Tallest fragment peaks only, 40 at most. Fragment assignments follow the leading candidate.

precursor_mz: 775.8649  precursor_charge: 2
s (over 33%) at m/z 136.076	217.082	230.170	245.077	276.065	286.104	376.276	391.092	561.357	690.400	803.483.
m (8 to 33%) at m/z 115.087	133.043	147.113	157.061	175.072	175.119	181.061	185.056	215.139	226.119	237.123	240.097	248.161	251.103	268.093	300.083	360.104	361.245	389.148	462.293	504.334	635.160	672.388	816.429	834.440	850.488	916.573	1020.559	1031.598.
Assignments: y3 561.357, y4 690.400, y5 803.483, y1 376.276, tag ion 230.170, b2 245.077, a2 217.082, DC(+57.02) internal 276.065, DC(+57.02)D internal 391.092, b3 360.104, y4-H2O 672.388, C(cam) immonium 133.043, b5 635.160, y7 1031.598, y2 504.334, y6 916.573, C(+57.02)DL internal 389.148
Proposed sequence: DEDC(+57.02)DLLEGQK(+229.16)
Chance of being right: 99%
Formula: C60[13C]4H104N15[15N]O26S; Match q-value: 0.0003; Protein match: Protein odr-4 homolog (ODR4, Q5SWX8); Organism: Homo sapiens; Observed mass: 1549.715 Da

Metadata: Species sampled: Homo sapiens. Recorded for this sample: strain: HEK293; material: cell lysate; treatment: anti-myc co-immunoprecipitation (PMP22 bait); extract: anti-myc immunoprecipitate; method: TMT 6-plex, MudPIT LC-MS/MS. Digestion of the proteins employed trypsin. Method used for fragmentation: HCD.